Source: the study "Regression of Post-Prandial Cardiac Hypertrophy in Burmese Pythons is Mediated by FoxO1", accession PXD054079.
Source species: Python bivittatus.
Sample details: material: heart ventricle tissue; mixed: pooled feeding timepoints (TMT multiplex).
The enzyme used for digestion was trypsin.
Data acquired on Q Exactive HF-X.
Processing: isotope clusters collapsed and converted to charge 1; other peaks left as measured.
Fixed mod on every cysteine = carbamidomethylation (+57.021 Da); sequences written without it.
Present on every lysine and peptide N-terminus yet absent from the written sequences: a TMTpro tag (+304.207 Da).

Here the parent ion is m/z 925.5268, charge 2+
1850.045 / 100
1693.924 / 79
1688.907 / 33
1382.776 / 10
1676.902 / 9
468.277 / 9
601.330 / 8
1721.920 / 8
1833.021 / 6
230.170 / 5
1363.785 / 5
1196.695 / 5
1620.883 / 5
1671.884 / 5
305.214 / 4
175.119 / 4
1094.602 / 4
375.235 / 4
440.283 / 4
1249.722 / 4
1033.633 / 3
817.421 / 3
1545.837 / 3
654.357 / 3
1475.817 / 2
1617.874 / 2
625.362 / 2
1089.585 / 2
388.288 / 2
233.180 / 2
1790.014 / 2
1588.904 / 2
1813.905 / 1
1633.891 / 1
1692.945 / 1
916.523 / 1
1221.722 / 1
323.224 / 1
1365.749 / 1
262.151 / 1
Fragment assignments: [(175.119, "y1"), (262.151, "y2"), (305.214, "whole tag"), (375.235, "y3"), (440.283, "a1"), (468.277, "b1"), (601.330, "y5"), (625.362, "b4(2+)"), (654.357, "b2"), (817.421, "b3"), (916.523, "precursor-H2O(2+)"), (1033.633, "y6"), (1196.695, "y7"), (1221.722, "a4"), (1249.722, "b4"), (1365.749, "y8-NH3"), (1382.776, "y8"), (1475.817, "b6"), (1588.904, "b7"), (1850.045, "precursor")]
What it could be:
#1 YWYKPEISR: 99%
Mods: only the fixed ones; Molecular formula: C76[13C]14H134N16[15N]4O21; Theoretical neutral mass: 1849.0384 Da; Matched intensity: 49%; Source protein: Tensin-1 isoform X1 (TNS1, A0A9F5IFA6); Location: 1618-1626; Order taken from the database: P5-E6